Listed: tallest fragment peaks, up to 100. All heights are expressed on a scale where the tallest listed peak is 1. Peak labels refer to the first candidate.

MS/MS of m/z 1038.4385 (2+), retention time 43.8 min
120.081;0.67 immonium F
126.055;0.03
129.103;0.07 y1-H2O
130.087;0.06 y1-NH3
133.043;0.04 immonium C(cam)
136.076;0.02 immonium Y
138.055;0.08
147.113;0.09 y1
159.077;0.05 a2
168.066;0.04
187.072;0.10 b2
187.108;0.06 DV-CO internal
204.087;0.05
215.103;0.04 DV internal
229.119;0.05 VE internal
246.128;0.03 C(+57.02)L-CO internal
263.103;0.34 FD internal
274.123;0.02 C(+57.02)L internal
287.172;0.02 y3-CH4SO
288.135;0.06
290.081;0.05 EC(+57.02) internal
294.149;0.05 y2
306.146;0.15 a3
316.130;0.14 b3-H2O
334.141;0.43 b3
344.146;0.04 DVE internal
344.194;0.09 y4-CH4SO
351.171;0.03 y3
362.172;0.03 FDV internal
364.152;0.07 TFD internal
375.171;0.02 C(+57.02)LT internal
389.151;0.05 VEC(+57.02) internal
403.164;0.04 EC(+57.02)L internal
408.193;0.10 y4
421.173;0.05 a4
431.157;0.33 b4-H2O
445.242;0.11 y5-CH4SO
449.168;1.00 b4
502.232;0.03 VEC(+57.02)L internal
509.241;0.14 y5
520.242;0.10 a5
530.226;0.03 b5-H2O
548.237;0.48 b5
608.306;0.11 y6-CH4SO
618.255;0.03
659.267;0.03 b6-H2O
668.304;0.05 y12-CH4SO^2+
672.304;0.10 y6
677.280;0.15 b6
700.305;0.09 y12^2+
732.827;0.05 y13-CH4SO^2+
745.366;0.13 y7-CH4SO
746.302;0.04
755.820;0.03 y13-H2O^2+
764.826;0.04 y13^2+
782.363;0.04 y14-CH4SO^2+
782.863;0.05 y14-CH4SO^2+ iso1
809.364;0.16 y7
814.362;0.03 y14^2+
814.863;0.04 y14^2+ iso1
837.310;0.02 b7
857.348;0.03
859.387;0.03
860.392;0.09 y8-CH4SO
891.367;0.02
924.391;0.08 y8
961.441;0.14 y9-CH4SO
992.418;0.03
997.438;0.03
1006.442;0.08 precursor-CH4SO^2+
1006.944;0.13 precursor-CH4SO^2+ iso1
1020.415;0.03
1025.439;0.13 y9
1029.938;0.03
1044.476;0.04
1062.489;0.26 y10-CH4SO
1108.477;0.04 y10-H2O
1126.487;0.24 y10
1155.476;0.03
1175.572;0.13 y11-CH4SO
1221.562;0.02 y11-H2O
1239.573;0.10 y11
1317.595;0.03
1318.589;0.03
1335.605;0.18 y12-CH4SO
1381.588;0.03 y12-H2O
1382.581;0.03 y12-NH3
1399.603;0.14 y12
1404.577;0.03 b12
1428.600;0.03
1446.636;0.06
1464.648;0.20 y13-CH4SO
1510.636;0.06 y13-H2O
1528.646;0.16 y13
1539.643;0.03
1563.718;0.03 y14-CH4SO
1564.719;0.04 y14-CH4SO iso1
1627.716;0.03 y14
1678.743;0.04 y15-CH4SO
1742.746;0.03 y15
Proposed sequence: (+27.99)-GTFDVEC(+57.02)LTTDHYTGGM(+15.99)K, probability 85%
Formula: C87H130N22O33S2; Mass error: +0.6 ppm; Source protein: Ceruloplasmin (Cp, Q61147); Residues the ladder does not order: G1-T2

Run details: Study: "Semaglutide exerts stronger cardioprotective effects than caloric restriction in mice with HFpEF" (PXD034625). The specimen is from Mus musculus. Experimental condition: material: blood plasma. Proteins were digested with trypsin. Precursor fragmentation: HCD.